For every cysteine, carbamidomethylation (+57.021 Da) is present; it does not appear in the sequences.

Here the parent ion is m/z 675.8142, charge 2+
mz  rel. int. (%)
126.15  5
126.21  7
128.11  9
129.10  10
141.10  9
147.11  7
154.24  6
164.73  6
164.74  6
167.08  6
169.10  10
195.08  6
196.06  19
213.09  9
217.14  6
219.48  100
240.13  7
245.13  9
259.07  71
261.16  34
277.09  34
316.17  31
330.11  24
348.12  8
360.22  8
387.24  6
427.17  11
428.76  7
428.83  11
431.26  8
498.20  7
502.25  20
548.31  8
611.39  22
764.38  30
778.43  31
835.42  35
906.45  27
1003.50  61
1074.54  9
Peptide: EM[Oxidation]APAATDTQTAK
Estimated confidence: 0.99
Mass error: +0.4 ppm | Bonds covered: 7 of 12 | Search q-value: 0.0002 | Precursor neutral mass: 1349.614 Da | Order not fixed by the main ion series: E1-M2, T7-D8, T9-A12
Identified fragments: 147.11 is y1, 548.31 is y5, 764.38 is y7, 835.42 is y8, 906.45 is y9, 1003.50 is y10, 502.25 is y10(2+), 1074.54 is y11, 277.09 is b2, 348.12 is b3, 129.10 is y1-H2O, 213.09 is b2-CH4SO, 259.07 is b2-H2O, 330.11 is b3-H2O, 427.17 is b4-H2O, 498.20 is b5-H2O, 141.10 is int(AP-CO), 169.10 is int(AP), 240.13 is int(APA)

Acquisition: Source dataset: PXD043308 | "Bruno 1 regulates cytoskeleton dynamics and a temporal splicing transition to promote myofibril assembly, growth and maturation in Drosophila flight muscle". The sample under study is from Drosophila melanogaster. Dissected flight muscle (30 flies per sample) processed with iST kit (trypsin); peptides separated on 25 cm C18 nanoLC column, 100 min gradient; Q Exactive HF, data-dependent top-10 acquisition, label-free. Sample details: material: flight muscle. Protease for the digest: trypsin. Acquired on Q Exactive HF with HCD.